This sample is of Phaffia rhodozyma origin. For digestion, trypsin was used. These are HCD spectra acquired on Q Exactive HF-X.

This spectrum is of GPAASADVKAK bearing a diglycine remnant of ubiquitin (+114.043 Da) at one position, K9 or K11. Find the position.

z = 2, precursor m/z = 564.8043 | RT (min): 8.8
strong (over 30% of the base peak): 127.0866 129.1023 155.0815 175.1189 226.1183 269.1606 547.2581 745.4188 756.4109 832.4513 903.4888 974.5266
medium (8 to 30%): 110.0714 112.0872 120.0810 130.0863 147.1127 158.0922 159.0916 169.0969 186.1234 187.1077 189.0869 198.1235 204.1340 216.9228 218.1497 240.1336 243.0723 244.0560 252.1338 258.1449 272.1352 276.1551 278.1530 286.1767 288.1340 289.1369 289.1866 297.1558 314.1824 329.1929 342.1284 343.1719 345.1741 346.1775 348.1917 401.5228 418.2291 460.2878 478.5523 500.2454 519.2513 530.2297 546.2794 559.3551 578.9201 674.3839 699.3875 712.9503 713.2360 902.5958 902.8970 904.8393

The modification is placed on K9, which gives GPAASADVK(gg)AK. The signal assigned to y1 at 147.1127 and y2 at 218.1497 is compatible with K9 and not with K11.

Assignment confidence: 99%
Peaks accounted for: {"a2": 127.0866, "y1-H2O": 129.1023, "y1-NH3": 130.0863, "y1": 147.1127, "b2": 155.0815, "PA internal": 169.0969, "a3": 198.1235, "y2": 218.1497, "b3": 226.1183, "PAA internal": 240.1336, "a4": 269.1606, "b4": 297.1558, "K(gg)A internal": 314.1824, "y3": 460.2878, "y4": 559.3551, "y5": 674.3839, "y6": 745.4188, "y7": 832.4513, "y8": 903.4888, "y9": 974.5266}